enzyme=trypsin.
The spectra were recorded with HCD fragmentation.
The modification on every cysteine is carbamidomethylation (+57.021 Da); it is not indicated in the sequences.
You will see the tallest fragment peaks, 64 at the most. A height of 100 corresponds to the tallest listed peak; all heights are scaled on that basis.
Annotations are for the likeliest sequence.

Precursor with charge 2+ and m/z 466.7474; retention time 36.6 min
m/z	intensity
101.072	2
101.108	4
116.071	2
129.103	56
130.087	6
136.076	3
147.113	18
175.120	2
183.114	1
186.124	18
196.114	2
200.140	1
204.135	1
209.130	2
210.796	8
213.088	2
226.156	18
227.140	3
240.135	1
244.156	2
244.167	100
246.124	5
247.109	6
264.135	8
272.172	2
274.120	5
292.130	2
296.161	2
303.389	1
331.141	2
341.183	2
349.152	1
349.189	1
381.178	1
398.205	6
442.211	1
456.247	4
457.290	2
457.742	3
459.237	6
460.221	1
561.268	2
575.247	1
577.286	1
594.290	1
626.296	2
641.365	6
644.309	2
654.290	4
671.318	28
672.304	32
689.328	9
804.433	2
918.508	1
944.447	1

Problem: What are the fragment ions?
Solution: 101.072 [a1+] | 101.108 [K immonium] | 129.103 [y1-H2O+] | 130.087 [y1-NH3+] | 136.076 [Y immonium] | 147.113 [y1+] | 186.124 [int GK] | 213.088 [int PD] | 226.156 [y2-H2O+] | 227.140 [y2-NH3+] | 244.167 [y2+] | 264.135 [a2+] | 274.120 [b2-H2O+] | 292.130 [b2+] | 331.141 [b3-H2O+] | 341.183 [y3-H2O+] | 349.152 [b3+] | 349.189 [int YGK] | 398.205 [int GKPD] | 456.247 [y4+] | 457.742 [parent-H2O++] | 459.237 [b4-H2O+] | 460.221 [b4-NH3+] | 641.365 [y6+] | 671.318 [b6-H2O+] | 672.304 [b6-NH3+] | 689.328 [b6+] | 804.433 [y7+]

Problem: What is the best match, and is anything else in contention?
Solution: QYGKPDPK
Conf.: high

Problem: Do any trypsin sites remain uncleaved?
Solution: It has none.

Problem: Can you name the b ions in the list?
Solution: b2, b3 and b6.